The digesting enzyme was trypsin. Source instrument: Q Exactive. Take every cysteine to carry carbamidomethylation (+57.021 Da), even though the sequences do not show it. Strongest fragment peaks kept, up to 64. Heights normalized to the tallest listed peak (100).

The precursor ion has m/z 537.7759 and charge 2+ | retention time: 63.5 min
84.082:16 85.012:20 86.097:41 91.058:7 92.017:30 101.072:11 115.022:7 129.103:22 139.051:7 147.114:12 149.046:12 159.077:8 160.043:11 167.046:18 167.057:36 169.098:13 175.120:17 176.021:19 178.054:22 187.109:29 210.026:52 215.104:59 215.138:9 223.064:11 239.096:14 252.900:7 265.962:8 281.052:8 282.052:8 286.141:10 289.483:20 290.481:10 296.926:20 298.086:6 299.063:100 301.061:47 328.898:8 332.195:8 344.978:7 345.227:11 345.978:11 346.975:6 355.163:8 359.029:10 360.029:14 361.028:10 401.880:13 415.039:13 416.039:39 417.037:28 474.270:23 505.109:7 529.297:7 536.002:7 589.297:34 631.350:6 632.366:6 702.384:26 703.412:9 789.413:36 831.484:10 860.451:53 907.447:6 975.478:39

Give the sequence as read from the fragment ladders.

The precursor at m/z 537.7759, charge 2+, has a neutral mass of 1073.537 Da.

We read the y series from the C-terminus, starting from water plus a proton (19.018):
y1 175.120: +156.102 = R
y3 345.227: +170.107 = possibly A + V, or G + L/I
y4 474.270: +129.043 = E
y5 589.297: +115.027 = D
y6 702.384: +113.087 = L/I
y7 789.413: +87.029 = S
y8 860.451: +71.038 = A
y9 975.478: +115.027 = D
Last y ion to MH+: 99.07 = V

b ions, from the N-terminus, starting at a proton (1.007):
b2 215.104: +214.097 = possibly D + V
b3 286.141: +71.037 = A

Partial sequence: VDASLDE[170.107]R. L is written for L/I.

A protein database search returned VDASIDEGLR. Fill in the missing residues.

170.107 Da is GL, whose residues add up to 170.106.
Calculated mass 1073.535 Da; observed 1073.537 Da.

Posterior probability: 99%
Matched peaks: 86.10 immonium L/I; 175.12 y1; 187.11 a2; 215.10 b2; 286.14 b3; 345.23 y3; 355.16 b4-H2O; 474.27 y4; 589.30 y5; 702.38 y6; 789.41 y7; 860.45 y8; 975.48 y9